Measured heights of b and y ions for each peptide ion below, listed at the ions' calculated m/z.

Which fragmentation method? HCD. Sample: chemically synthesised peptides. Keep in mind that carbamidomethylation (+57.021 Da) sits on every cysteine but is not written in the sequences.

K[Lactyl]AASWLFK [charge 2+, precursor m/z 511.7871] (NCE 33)
147.113  211 = y1+
272.160  199 = b2+
343.198  41 = b3+
376.211  20 = y6++
407.265  266 = y3+
680.377  431 = y5+
751.414  999 = y6+

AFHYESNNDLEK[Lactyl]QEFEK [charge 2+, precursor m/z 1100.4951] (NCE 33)
147.113  110 = y1+
276.155  60 = y2+
356.172  999 = b3+
423.224  165 = y3+
519.235  113 = b4+
552.266  98 = y4+
648.278  187 = b5+
880.441  231 = y6+
991.442  112 = y15++
1009.484  94 = y7+
1122.568  111 = y8+
1320.549  161 = b11+
1552.713  158 = y12+
1681.755  120 = y13+

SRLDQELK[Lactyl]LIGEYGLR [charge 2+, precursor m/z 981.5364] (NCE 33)
175.119  999 = y1+
244.140  162 = b2+
288.203  83 = y2+
345.224  85 = y3+
472.251  984 = b4+
508.288  374 = y4+
600.310  128 = b5+
694.352  167 = y6+
729.353  103 = b6+
807.436  108 = y7+
809.428  101 = b13++
842.437  75 = b7+
920.520  132 = y8+
1042.553  103 = b8+
1120.636  92 = y9+
1233.720  72 = y10+
1490.821  64 = y12+

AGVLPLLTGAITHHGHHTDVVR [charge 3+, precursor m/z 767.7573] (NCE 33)
129.066  37 = b2+
175.119  280 = y1+
228.134  523 = b3+
373.256  112 = y3+
704.863  72 = y12++
768.893  150 = y14++
819.416  205 = y15++
875.958  244 = y16++
920.470  177 = y8+
932.500  204 = y17++
981.027  999 = y18++
1057.529  208 = y9+
1295.635  90 = y11+